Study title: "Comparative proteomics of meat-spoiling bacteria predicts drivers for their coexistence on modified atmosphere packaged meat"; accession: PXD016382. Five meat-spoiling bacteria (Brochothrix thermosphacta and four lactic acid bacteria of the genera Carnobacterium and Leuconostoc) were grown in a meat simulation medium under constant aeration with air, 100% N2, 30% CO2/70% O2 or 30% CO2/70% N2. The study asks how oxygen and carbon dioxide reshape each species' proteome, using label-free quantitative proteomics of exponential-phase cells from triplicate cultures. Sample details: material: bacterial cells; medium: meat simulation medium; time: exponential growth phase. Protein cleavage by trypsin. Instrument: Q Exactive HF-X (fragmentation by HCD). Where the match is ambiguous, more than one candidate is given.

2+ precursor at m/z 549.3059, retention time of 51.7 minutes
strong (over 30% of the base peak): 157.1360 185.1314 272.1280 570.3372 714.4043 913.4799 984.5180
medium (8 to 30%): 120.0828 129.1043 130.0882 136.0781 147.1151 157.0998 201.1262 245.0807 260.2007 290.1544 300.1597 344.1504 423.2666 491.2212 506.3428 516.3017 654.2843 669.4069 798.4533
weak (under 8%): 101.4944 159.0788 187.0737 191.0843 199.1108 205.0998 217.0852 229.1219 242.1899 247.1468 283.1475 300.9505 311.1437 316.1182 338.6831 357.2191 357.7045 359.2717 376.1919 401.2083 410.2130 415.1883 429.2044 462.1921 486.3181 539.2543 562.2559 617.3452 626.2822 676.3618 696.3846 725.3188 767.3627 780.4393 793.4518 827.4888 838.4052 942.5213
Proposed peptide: LADEVFYLK
Confidence: secure
Not ruled out: none
Chemical formula: C53H80N10O15
Calculated mass: 1096.5805 Da
Matched intensity: 70%
Bond coverage: 8 of 8
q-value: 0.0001
Order not shown by the fragments: none
Ions assigned: 157.14 -> a2 | 913.48 -> y7 | 984.52 -> y8 | 185.13 -> b2 | 570.34 -> y4 | 260.20 -> y2 | 423.27 -> y3 | 129.10 -> y1-H2O | 147.12 -> y1 | 344.15 -> int DEV | 669.41 -> y5 | 491.22 -> int DEVF | 798.45 -> y6 | 245.08 -> int DE | 120.08 -> Imm-F | 300.16 -> b3 | 201.13 -> int EV-CO | 136.08 -> Imm-Y | 130.09 -> y1-NH3 | 415.19 -> int ADEV | 316.12 -> int ADE | 311.14 -> int FY | 410.21 -> int VFY | 429.20 -> b4 | 242.19 -> y2-H2O | 247.15 -> int VF | 780.44 -> y6-H2O | 217.09 -> int DE-CO | 187.07 -> int AD | 539.25 -> int EVFY | 229.12 -> int EV | 401.21 -> a4 | 838.41 -> b7 | 159.08 -> int AD-CO | 283.15 -> int FY-CO | 376.19 -> int EVF
Probable co-eluting peptide: GVDIPTPFPR (2+), giving 157.10 -> b2 | 272.13 -> b3 | 516.30 -> y4 | 617.35 -> y5 | 714.40 -> y6 | 827.49 -> y7 | 942.52 -> y8